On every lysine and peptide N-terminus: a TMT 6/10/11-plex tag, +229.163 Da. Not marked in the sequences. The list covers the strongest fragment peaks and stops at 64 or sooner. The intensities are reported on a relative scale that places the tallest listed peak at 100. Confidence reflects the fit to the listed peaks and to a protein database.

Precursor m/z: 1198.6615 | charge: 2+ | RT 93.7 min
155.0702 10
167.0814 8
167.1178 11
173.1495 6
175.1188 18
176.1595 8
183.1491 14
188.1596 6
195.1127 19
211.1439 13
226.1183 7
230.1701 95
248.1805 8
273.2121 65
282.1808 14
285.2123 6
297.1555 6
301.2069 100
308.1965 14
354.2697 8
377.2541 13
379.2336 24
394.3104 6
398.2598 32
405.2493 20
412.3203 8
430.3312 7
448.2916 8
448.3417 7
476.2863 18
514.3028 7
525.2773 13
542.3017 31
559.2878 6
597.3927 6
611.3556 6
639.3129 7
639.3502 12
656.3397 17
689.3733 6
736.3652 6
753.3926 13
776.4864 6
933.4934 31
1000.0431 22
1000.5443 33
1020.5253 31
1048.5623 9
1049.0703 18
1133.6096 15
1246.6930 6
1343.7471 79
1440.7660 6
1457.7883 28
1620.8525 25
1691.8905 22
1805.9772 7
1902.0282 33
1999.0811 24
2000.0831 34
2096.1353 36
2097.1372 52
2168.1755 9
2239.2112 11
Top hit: APPPIAYNPLLSPFFPQAAR - very strong
Modifications: only the fixed ones
Elemental formula: C113[13C]4H175N26[15N]O27
Share of listed intensity explained: 86%
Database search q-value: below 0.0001
Taxon: Equus caballus
Assignments: internal PP-CO = 167.12; y1 = 175.12; internal PI-CO = 183.15; internal PP = 195.11; internal PI = 211.14; internal PQ = 226.12; whole tag = 230.17; a1 = 273.21; internal PIA = 282.18; internal PQA = 297.16; b1 = 301.21; internal PPI = 308.20; internal PPIA = 379.23; b2 = 398.26; internal PPPI = 405.25; internal PPPIA = 476.29; y5-NH3 = 525.28; y5 = 542.30; internal PIAYN = 559.29; internal PPPIAY = 639.35; internal PPIAYN = 656.34; y6 = 689.37; b6 = 776.49; y8 = 933.49; y18 2+ = 1000.04; y18 2+ isotope = 1000.54; y9 = 1020.53; y19 2+ = 1048.56; y19 2+ isotope = 1049.07; y10 = 1133.61; y11 = 1246.69; y12 = 1343.75; y13-NH3 = 1440.77; y13 = 1457.79; y14 = 1620.85; y15 = 1691.89; y17 = 1902.03; y18 = 1999.08; y18 isotope = 2000.08; y19 = 2096.14; y19 isotope = 2097.14

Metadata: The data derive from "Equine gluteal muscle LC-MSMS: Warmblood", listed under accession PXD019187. The origin of the sample is Equus caballus. Sample details: strain: Warmblood; material: gluteus medius muscle; mixed groups: myofibrillar myopathy and control horses in one TMT10 set; extract: RIPA buffer protein extract, tryptic peptides. The peptides result from digestion with trypsin. Note that the instrument was Q Exactive HF.